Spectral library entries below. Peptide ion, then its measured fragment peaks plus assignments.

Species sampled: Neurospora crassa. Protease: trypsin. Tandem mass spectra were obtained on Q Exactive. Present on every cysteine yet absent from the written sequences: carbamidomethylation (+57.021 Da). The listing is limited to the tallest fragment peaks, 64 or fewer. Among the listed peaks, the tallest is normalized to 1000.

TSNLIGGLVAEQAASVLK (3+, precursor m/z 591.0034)
101.072:335 <immonium Q>;
102.056:427 <immonium E>;
104.108:815;
110.072:214;
116.071:199;
120.081:417;
129.066:196;
129.103:646 <y1-H2O>;
130.087:404 <y1-NH3>;
136.076:209;
143.118:323 <internal-IG-CO>;
147.113:682 <y1>;
155.082:213;
159.092:186;
161.093:322 <a2>;
171.113:292 <internal-IG>;
173.093:349 <internal-AE-CO>;
175.120:259;
184.074:1000;
185.165:180;
189.088:304 <b2>;
200.140:416 <internal-NL-CO>;
201.088:472 <internal-AE>;
207.114:249;
212.103:186;
228.135:772 <internal-NL>;
240.099:280;
240.135:269;
260.198:823 <y2>;
303.131:600 <b3>;
311.136:313 <internal-AEQ-H2O>;
311.173:326;
315.168:220 <internal-SNL>;
327.205:194 <internal-GGLV>;
329.146:248 <internal-AEQ>;
329.183:202 <internal-AASV>;
341.219:245 <internal-NLI>;
349.714:178 <y7-H2O^2>;
359.265:249 <y3>;
371.193:188;
388.221:317 <a4>;
400.184:199 <internal-AEQA>;
416.215:722 <b4>;
446.299:641 <y4>;
484.278:269;
517.337:742 <y5>;
529.302:179 <b5>;
530.294:404;
568.271:258;
588.374:965 <y6>;
598.319:180;
608.305:216;
625.332:286 <b7-H2O>;
626.321:354 <b7-NH3>;
643.344:359 <b7>;
699.407:535 <y7-NH3>;
716.433:627 <y7>;
721.390:242;
738.419:199 <b8-H2O>;
739.408:250 <b8-NH3>;
756.429:312 <b8>;
827.468:195 <y8-H2O>;
845.474:557 <y8>;
916.511:941 <y9>
Estimated confidence: 0.99

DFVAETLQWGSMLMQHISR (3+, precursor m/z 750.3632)
101.072:74 <immonium Q>;
102.056:22 <immonium E>;
104.054:32 <immonium M>;
110.072:31 <immonium H>;
120.081:251 <immonium F>;
129.103:44;
130.066:47;
131.118:24;
136.076:58;
143.118:54 <internal-VA-CO>;
159.092:80 <immonium W>;
171.114:69 <internal-VA>;
173.093:23 <internal-AE-CO>;
175.087:59;
175.119:81 <y1>;
184.074:586;
187.145:104 <internal-TL-CO>;
190.087:23;
191.083:22;
197.129:35 <internal-TL-H2O>;
201.088:96 <internal-AE>;
213.087:48 <internal-ET-H2O>;
215.139:69 <internal-TL>;
217.098:37;
219.150:26;
231.098:23 <internal-ET>;
235.108:1000 <a2>;
242.151:66 <internal-LQ>;
262.152:127 <y2>;
263.103:637 <b2>;
270.123:32;
280.166:25;
284.125:99 <internal-AET-H2O>;
287.150:24;
300.157:24 <internal-VAE>;
302.136:116 <internal-AET>;
308.162:29;
325.188:23 <internal-TLQ-H2O>;
326.171:36;
343.199:64 <internal-TLQ>;
362.171:159 <b3>;
369.214:39;
375.237:78 <y3>;
383.195:23;
397.209:41;
415.222:31 <internal-AETL>;
424.163:24;
433.210:37 <b4>;
512.297:133 <y4>;
580.288:28 <y10^2>;
623.335:31 <y5-NH3>;
640.356:119 <y5>;
664.817:30 <y11-NH3^2>;
673.325:34 <y11^2>;
728.353:71 <y12-H2O^2>;
771.394:186 <y6>;
884.481:116 <y7>;
1015.521:70 <y8>;
1102.552:89 <y9>;
1159.573:322 <y10>;
1345.652:192 <y11>;
1456.662:23;
1473.712:44 <y12>;
1474.694:29
Estimated confidence: 0.99

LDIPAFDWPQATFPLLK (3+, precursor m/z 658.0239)
101.072:82 <immonium Q>;
110.072:88;
115.087:244;
116.071:64;
120.081:623 <immonium F>;
129.103:293 <y1-H2O>;
130.066:213;
130.087:150 <y1-NH3>;
132.081:81;
136.076:135;
141.103:303 <internal-PA-CO>;
147.113:266 <y1>;
157.134:110;
159.092:868 <immonium W>;
167.082:87;
169.098:667 <internal-PA>;
170.060:68;
175.120:120;
183.113:157;
183.150:204 <internal-IP-CO>;
184.074:220;
187.087:69;
198.124:87 <internal-PQ-CO>;
199.181:63;
201.124:267 <a2>;
211.144:327 <internal-IP>;
217.137:70;
226.119:408 <internal-PQ>;
229.119:576 <b2>;
242.187:67 <y2-H2O>;
260.197:312 <y2>;
263.103:77 <internal-FD>;
274.119:79 <internal-DW-CO>;
293.212:65;
297.156:195 <internal-PQA>;
302.114:76 <internal-DW>;
316.167:216 <internal-PAF>;
324.229:173 <internal-PLL>;
334.141:104 <internal-AFD>;
342.202:71 <b3>;
358.213:83 <internal-FPL>;
380.193:98;
385.189:108;
431.194:1000 <internal-PAFD>;
470.335:963 <y4>;
499.291:86 <y9-NH3^2>;
507.805:113 <y9^2>;
527.265:96;
530.296:64;
544.280:91;
545.274:103 <internal-PQATF>;
558.332:66;
573.281:68;
589.279:268;
617.274:200 <internal-PAFDW>;
617.401:173 <y5>;
629.377:134;
718.452:203 <y6>;
789.489:330 <y7>;
845.385:65;
900.533:123;
917.557:114 <y8>;
979.560:64;
1014.606:282 <y9>
Estimated confidence: 0.99